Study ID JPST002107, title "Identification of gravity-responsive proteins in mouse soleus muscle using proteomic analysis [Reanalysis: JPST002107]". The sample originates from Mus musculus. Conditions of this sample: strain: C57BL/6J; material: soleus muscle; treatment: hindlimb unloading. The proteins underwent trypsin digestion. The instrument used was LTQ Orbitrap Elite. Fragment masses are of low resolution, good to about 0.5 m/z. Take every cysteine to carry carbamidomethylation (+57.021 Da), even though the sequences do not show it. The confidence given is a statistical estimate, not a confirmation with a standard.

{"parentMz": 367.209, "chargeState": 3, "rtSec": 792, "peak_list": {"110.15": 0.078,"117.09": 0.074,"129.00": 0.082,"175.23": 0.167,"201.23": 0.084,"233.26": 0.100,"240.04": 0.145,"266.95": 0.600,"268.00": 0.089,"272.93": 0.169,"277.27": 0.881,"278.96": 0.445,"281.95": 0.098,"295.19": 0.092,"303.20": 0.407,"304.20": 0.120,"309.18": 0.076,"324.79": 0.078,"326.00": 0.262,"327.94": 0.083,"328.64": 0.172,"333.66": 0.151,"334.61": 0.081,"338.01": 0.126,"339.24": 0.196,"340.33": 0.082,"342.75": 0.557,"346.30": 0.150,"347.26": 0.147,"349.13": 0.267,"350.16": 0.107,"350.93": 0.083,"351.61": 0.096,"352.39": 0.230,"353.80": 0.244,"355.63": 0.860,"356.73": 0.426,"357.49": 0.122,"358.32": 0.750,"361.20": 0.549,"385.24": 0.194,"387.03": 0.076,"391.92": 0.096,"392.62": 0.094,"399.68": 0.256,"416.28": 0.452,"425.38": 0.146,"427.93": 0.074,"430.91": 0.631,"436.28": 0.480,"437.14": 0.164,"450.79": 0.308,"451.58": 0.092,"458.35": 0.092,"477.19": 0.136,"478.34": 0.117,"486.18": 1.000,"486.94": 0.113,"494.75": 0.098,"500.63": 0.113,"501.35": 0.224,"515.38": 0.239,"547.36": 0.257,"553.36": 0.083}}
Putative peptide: KQ(-17.03)LGHHIGAR - 75%
Annotated peaks:
| m/z | ion |
|---|---|
| 110.15 | imm. H |
| 175.23 | y1 |
| 240.04 | b2 |
| 277.27 | y5++ |
| 303.20 | y3 |
| 324.79 | y9+++ |
| 342.75 | b6++ |
| 361.20 | p-H2O+++ |
| 416.28 | y4 |
| 427.93 | b8++ |
| 430.91 | y8++ |
| 486.18 | y9++ |
| 547.36 | b5 |
| 553.36 | y5 |